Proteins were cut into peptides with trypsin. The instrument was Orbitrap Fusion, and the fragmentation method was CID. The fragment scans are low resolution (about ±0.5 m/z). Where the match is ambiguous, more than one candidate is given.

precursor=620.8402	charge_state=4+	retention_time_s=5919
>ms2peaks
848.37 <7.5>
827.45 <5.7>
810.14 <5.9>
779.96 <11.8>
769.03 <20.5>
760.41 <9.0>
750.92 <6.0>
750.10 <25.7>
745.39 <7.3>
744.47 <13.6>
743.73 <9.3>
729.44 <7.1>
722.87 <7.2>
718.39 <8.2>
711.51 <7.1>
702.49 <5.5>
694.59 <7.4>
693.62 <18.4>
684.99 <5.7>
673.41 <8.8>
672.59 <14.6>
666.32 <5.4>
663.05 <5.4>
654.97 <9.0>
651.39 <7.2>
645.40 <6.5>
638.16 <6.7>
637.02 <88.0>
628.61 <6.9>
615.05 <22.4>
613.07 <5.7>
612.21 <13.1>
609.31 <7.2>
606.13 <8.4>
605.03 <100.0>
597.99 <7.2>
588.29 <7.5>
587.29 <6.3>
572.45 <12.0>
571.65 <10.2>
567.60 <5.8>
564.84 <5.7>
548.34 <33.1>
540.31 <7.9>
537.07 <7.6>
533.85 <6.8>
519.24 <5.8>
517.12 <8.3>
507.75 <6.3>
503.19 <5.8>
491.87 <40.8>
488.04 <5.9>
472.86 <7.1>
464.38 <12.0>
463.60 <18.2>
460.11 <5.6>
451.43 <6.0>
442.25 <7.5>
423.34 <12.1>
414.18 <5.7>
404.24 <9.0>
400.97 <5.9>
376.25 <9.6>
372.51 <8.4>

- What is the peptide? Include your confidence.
  #1 (tmt)-ETANVTVDNVLIPEHNEK(tmt)	0.99

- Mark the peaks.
  y1 376.25 | y6(2+) 491.87 | y7(2+) 548.34 | y8(2+) 605.03 | b10(2+) 637.02 | b11(2+) 693.62 | b5 744.47 | b5 isotope 745.39 | b12(2+) 750.10 | y11(2+) 769.03

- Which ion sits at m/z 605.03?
  That's y8(2+) at m/z 605.03, in other words the last 8 residues (LIPEHNEK), charge 2+.